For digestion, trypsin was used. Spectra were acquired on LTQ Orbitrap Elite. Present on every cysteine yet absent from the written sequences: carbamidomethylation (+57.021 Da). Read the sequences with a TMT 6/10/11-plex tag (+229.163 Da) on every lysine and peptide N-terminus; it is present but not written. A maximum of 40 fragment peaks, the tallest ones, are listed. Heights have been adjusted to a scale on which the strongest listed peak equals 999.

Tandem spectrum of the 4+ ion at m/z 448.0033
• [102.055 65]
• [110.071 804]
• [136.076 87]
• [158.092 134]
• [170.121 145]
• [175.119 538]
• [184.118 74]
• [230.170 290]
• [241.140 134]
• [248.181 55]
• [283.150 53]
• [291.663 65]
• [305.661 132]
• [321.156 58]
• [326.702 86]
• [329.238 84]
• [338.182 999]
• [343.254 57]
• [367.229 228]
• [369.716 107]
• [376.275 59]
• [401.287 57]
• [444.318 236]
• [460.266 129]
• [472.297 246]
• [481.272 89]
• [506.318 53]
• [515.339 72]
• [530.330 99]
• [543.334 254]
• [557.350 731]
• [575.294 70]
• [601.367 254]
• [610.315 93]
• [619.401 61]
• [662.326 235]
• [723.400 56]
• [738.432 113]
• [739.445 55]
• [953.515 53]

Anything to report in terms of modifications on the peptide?
No, none.

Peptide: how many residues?
13 residues in total.

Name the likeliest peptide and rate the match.
HNELINTHAELLR
Probability: 99%

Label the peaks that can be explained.
* 102.055 = E immonium
* 110.071 = H immonium
* 158.092 = y1-NH3
* 175.119 = y1
* 184.118 = b1²⁺
* 230.170 = cleaved tag
* 241.140 = b2²⁺
* 305.661 = b3²⁺
* 367.229 = b1
* 369.716 = y6²⁺
* 401.287 = y3
* 481.272 = b2
* 530.330 = y4
* 601.367 = y5
* 610.315 = b3
* 723.400 = b4
* 738.432 = y6
* 953.515 = y8

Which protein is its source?
Huntingtin-interacting protein 1-related protein (Hip1r, Q99PW9), residues 467 to 479; it is shared, with other genes numbering 1.

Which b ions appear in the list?
b1, b2, b3 and b4.